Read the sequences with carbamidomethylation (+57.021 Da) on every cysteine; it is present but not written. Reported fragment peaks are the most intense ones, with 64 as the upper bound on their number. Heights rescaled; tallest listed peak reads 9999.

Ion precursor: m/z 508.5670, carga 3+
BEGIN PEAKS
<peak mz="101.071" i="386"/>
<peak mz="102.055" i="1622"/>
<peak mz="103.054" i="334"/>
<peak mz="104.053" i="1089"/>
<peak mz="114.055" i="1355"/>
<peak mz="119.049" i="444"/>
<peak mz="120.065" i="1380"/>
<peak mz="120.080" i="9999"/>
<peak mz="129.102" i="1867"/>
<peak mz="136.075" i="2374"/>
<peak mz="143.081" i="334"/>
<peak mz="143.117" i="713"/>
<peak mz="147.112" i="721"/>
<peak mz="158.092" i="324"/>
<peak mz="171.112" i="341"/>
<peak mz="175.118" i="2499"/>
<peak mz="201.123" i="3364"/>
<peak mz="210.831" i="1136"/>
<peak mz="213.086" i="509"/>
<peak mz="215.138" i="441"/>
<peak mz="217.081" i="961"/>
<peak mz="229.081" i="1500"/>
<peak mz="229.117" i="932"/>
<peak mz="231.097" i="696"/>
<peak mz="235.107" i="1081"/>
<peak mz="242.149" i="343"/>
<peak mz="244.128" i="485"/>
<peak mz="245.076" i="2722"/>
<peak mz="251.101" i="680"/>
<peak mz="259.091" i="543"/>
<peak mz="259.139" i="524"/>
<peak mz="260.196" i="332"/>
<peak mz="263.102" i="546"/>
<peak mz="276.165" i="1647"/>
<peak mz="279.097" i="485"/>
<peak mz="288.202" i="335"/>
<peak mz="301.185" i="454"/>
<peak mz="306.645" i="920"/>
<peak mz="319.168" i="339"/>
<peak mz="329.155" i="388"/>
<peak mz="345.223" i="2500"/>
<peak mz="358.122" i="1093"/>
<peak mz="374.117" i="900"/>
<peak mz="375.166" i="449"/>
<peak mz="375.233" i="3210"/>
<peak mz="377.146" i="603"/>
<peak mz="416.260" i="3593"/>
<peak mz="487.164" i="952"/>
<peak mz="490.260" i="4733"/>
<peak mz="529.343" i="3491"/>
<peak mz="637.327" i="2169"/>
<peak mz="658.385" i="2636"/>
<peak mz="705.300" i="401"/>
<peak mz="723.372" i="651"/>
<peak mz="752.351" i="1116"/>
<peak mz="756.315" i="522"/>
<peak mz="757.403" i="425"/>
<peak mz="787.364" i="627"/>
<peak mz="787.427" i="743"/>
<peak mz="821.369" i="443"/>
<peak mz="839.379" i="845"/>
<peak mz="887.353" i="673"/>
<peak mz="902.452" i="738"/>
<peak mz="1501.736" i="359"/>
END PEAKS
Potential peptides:
1. MKDYFSDFDVTR, confident, 99%
Modifications: none
Formula: C68H98N16O22S
Calculated monoisotopic mass: 1522.6762 Da
Intensity explained: 48%
Bond coverage: 8 of 11
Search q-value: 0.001
Protein: Uncharacterized protein LOC116307851 (LOC116307851, A0A6P8J899)
Protein positions: 137-148
Precursor neutral mass: 1522.679 Da
Order not shown by the fragments: M1-D3, Y4-F5
Fragment ions:
| m/z | ion |
|---|---|
| 175.118 | y1 |
| 276.165 | y2 |
| 375.233 | y3 |
| 490.260 | y4 |
| 637.327 | y5 |
| 319.168 | y5++ |
| 752.351 | y6 |
| 839.379 | y7 |
| 375.166 | b3 |
| 887.353 | b7 |
| 158.092 | y1-NH3 |
| 259.139 | y2-NH3 |
| 821.369 | y7-H2O |
| 201.123 | internal VT |
| 235.107 | internal FS |
| 244.128 | internal KD |
| 251.101 | internal DY-CO |
| 263.102 | internal DF |
| 279.097 | internal DY |
| 104.053 | immonium M |
| 120.080 | immonium F |
| 136.075 | immonium Y |

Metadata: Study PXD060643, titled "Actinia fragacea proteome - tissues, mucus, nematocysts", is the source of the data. Sample origin: Actinia fragacea. The protein sample was treated with trypsin for digestion. Instrument: Q Exactive HF.